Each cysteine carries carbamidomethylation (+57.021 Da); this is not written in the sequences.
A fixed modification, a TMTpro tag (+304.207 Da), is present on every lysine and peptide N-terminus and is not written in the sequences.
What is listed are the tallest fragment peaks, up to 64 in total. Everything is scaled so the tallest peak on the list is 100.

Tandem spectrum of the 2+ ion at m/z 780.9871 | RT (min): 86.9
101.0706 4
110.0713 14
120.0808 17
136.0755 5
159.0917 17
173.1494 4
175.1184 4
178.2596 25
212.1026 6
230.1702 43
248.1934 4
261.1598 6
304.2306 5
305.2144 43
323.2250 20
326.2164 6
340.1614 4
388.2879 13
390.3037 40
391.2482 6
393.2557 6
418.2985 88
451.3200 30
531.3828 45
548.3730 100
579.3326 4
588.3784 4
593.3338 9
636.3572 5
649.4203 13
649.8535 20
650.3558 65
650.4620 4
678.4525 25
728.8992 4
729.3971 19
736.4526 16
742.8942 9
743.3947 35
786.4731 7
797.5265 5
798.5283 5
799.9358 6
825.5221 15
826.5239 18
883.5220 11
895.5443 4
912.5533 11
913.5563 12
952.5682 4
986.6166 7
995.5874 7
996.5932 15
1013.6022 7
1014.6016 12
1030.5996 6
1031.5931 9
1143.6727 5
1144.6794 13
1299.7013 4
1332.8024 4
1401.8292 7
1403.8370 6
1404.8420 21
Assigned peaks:
120.0808,Imm-F
261.1598,internal-LF
305.2144,cleaved tag
390.3037,a1
418.2985,b1
451.3200,y1
531.3828,b2
548.3730,y2
649.4203,y3
650.4620,a3
678.4525,b3
736.4526,y4
797.5265,a4
825.5221,b4
883.5220,y5
912.5533,b5
913.5563,b5 M+1
995.5874,b6-H2O
1013.6022,b6
1030.5996,y6
1143.6727,y7
Proposed peptides:
1. ILFFSTPK	99%
Formula: C64[13C]14H123N11[15N]4O17
Precursor mass error: +1.5 ppm
Cleavages seen: 7 of 7
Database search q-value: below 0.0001
Protein match: 26S proteasome non-ATPase regulatory subunit 8 (Psmd8, Q9CX56)
Position in protein: 293-300
Protein's organism: Mus musculus
Order taken from the database: none

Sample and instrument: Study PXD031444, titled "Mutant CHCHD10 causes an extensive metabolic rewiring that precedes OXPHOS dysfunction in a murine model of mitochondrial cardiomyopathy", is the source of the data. The sample material stems from Mus musculus. Sample details: material: heart. For digestion, trypsin was used. Acquisition: HCD on Orbitrap Fusion Lumos.